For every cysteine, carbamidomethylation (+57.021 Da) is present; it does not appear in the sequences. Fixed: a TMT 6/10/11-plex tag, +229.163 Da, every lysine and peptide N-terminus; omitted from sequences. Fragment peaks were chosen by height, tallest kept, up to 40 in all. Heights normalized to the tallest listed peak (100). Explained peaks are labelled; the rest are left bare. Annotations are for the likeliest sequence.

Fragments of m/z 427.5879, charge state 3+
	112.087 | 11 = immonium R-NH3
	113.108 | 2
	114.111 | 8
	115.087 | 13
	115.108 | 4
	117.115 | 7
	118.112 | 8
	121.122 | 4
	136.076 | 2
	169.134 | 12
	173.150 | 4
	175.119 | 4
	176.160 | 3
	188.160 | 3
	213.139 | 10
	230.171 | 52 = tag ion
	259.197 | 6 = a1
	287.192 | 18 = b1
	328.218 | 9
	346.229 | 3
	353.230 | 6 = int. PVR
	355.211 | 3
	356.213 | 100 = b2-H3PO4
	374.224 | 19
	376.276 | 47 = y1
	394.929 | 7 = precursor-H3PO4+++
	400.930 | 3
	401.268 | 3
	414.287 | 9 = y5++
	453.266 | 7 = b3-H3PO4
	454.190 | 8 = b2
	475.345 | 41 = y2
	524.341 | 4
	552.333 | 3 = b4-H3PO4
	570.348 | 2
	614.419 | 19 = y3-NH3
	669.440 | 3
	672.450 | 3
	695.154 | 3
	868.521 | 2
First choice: GS(ph)PVRVK (firm, 99%)
Modifications: phosphorylation on S2 | Explained intensity: 70% | Bond coverage: 4 of 6 | Source protein: Ubiquitin carboxyl-terminal hydrolase 39 (USP39, Q53GS9) | Location: 45-51 | Organism: Homo sapiens

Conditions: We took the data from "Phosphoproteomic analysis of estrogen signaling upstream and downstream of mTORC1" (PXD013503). Derived from Homo sapiens. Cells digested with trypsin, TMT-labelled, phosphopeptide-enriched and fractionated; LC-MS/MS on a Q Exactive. The mass spectrometer used for acquisition was Q Exactive.